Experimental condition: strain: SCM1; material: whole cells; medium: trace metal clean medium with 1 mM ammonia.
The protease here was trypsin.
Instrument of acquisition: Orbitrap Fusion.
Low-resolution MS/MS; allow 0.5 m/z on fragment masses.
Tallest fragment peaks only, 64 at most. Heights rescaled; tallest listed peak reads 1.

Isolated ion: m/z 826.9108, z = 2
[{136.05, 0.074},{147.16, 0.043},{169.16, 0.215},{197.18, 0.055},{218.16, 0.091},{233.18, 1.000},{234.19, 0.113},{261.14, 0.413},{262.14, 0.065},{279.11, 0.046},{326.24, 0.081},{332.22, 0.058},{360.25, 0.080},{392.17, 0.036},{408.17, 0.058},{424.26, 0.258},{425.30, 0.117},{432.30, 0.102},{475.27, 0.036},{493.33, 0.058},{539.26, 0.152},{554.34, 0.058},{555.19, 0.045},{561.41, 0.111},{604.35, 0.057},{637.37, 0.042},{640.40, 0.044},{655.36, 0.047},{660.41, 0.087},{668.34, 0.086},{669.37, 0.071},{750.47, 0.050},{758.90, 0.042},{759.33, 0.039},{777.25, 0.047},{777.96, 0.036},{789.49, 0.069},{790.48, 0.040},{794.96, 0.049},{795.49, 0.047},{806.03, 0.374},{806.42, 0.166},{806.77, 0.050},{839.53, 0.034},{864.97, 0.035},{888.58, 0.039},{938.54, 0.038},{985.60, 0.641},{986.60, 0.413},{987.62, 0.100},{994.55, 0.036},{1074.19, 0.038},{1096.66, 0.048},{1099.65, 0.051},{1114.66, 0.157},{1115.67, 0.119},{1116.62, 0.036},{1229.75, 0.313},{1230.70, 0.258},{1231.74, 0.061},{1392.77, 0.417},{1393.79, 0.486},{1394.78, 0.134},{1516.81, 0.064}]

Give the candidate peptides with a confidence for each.
  M(+15.99)IYDEPVEVETIAK: 99%

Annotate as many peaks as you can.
{"imm Y": 136.05, "y1": 147.16, "y2": 218.16, "a2": 233.18, "b2": 261.14, "b3": 424.26, "y4": 432.30, "y9^2": 493.33, "b4": 539.26, "y5": 561.41, "a5": 640.40, "y6": 660.41, "b5": 668.34, "y7": 789.49, "y7 iso1": 790.48, "y8": 888.58, "y9": 985.60, "y9 iso1": 986.60, "y10-H2O": 1096.66, "y10": 1114.66, "y10 iso1": 1115.67, "y11": 1229.75, "y11 iso1": 1230.70, "y12": 1392.77}

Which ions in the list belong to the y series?
y1, y2, y4, y5, y6, y7, y8, y9, y10, y11 and y12.

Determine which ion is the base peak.
m/z 233.18 represents a2, namely the first 2 residues (MI), charge 1+, minus CO.

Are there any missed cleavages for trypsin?
The peptide contains none.

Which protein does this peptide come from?
Proteasome endopeptidase complex (Nmar_0811, A9A5J6), residues 100 to 113.